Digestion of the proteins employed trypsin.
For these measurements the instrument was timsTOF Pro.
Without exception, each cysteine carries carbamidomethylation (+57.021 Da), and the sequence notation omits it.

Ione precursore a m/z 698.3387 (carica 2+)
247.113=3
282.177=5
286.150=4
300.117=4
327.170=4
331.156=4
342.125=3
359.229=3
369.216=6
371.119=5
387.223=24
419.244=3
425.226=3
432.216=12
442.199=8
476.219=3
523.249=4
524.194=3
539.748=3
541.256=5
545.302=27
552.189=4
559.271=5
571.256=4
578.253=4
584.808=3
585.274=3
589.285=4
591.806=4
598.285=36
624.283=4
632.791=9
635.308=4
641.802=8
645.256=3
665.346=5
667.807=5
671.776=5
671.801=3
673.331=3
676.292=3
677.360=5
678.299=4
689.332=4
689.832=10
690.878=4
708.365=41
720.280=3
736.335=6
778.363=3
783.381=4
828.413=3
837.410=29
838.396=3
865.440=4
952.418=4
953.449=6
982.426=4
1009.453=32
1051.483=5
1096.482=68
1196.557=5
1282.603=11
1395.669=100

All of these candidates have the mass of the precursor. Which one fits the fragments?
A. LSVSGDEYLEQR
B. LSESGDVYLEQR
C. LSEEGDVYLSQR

The answer is A. Matches among the b and y ions: 12 for A, 6 for B and 3 for C.

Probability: 99%
Annotated peaks: precursor 1395.67, y9 1096.48, y5 708.37, y10 2+ 598.29, y8 1009.45, y6 837.41, y4 545.30, b4 387.22, y3 432.22, y11 1282.60, precursor-NH3 2+ 689.83, y11-H2O 2+ 632.79, y11 2+ 641.80, b4-H2O 369.22, b3-H2O 282.18, b6 559.27, b6-H2O 541.26, y7 952.42, precursor-H2O 2+ 689.33, y2-NH3 286.15, y10-H2O 2+ 589.29, a4 359.23, y9-H2O 2+ 539.75